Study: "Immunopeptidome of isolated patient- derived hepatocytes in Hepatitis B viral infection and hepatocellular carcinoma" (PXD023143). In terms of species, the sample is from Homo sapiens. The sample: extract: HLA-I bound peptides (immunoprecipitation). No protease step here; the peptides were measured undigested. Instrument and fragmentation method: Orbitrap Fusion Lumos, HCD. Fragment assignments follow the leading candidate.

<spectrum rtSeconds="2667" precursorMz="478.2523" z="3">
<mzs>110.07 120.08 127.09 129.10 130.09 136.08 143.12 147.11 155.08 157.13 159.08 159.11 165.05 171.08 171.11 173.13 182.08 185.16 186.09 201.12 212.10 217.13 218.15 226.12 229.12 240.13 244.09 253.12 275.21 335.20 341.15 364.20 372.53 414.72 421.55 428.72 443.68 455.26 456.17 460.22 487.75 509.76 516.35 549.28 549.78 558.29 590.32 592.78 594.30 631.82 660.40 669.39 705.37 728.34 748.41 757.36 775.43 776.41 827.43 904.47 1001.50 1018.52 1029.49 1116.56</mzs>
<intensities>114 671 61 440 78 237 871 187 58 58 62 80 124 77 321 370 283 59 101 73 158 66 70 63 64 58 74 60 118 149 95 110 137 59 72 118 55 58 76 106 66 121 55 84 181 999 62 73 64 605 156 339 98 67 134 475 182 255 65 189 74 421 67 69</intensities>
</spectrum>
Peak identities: [(147.11, "y1+"), (275.21, "y2+"), (516.35, "y4+"), (660.40, "y6+"), (775.43, "y7+"), (904.47, "y8+"), (1018.52, "y9+"), (509.76, "y9++"), (558.29, "y10++"), (372.53, "y10+++"), (631.82, "y11++"), (421.55, "y11+++"), (171.11, "b2+"), (129.10, "y1-H2O+"), (130.09, "y1-NH3+"), (1001.50, "y9-NH3+"), (549.28, "y10-H2O++"), (549.78, "y10-NH3++"), (143.12, "a2+"), (173.13, "int(SL-CO)"), (201.12, "int(SL)"), (212.10, "int(PN)"), (244.09, "int(NE)"), (341.15, "int(PNE)"), (456.17, "int(PNED)"), (120.08, "imm(F)")]
What it could be:
1. AVFPNEDGSLQKK (99%)
PTMs: none
Molecular formula: C63H101N17O21
Theoretical neutral mass: 1431.7358 Da
Matched intensity: 62%
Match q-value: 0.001
Precursor neutral mass: 1431.735 Da